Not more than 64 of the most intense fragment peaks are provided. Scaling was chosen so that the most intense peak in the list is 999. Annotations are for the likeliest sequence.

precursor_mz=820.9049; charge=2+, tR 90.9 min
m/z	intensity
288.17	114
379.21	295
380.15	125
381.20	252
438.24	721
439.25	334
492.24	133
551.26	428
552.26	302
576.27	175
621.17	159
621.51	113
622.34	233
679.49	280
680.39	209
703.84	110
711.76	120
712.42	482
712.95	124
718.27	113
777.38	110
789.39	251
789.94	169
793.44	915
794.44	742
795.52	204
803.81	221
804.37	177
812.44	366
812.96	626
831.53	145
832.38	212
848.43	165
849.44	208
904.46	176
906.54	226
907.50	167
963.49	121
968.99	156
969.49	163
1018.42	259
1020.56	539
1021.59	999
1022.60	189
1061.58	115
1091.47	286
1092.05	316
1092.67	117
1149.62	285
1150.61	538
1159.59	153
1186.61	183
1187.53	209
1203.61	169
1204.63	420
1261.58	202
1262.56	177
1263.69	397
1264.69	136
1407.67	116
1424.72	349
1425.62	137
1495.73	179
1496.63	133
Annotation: y3 +YAK at 381.20 | y4 +G at 438.24 | y5 +L at 551.26 | y6 +Q at 679.49 | y7 +N at 793.44 | y8 +L at 906.54 | y9 +N at 1020.56 | y10 +E at 1149.62 | b3 +FAC[+57.0215] at 379.21 | b4 +L at 492.24 | b5 +E at 621.17 | b7 +NL at 848.43 | b10 +NQL at 1203.61 | b6-NH3 at 718.27 | b10-NH3 at 1186.61 | y8 13C at 907.50
Proposed peptides:
* FAC[+57.0215]LENLNQLGYAK, 99%
Precursor error: -4.6 ppm
Intensity explained: 30%
Bond coverage: 9 of 13
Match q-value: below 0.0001
Source protein: NADH-cytochrome b5 reductase (AB1Y20_023519, A0AB34JGY7)
Species: Prymnesium parvum
Precursor neutral mass: 1639.795 Da

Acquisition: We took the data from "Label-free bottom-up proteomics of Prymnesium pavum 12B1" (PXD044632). Sample source (organism): Prymnesium parvum. Protease for the digest: trypsin. Recorded with CID fragmentation (instrument: Orbitrap Fusion). Fragments were measured at unit resolution, so match them within 0.5 m/z.